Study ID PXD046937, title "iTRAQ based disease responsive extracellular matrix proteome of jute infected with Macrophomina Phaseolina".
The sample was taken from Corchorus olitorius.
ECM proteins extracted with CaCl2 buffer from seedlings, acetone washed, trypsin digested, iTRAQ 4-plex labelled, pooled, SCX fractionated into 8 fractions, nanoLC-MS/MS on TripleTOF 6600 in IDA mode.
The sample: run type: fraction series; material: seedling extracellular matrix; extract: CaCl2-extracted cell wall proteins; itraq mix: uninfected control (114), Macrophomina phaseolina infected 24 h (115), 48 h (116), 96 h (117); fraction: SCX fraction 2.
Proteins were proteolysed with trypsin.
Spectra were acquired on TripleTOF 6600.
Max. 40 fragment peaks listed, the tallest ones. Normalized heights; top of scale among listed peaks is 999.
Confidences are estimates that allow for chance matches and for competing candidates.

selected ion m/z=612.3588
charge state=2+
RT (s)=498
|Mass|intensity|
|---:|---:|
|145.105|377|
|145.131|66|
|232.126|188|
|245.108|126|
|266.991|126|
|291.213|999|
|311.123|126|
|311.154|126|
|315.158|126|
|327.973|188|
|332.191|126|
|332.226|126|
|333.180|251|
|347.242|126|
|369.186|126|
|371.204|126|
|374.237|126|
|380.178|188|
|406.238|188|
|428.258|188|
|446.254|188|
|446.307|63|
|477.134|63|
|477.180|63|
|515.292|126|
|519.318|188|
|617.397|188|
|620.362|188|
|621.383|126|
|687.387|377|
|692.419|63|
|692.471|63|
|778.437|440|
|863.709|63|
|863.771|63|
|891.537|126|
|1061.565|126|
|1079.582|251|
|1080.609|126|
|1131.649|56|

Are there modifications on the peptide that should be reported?
Yes, this peptide has an iTRAQ 4-plex tag on the N-terminus and an iTRAQ 4-plex tag on K9.

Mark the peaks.
291.213: y1 +K[iTRAQ4plex] | 406.238: y2 +D | 519.318: y3 +I | 620.362: y4 +T | 778.437: y6 +SA | 891.537: y7 +L | 333.180: b2 +[iTRAQ4plex]-ST | 428.258: b3-H2O | 515.292: b4-H2O | 687.387: b6-H2O

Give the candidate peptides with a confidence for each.
[iTRAQ4plex]-STLSATIDK[iTRAQ4plex]
Match confidence: 99%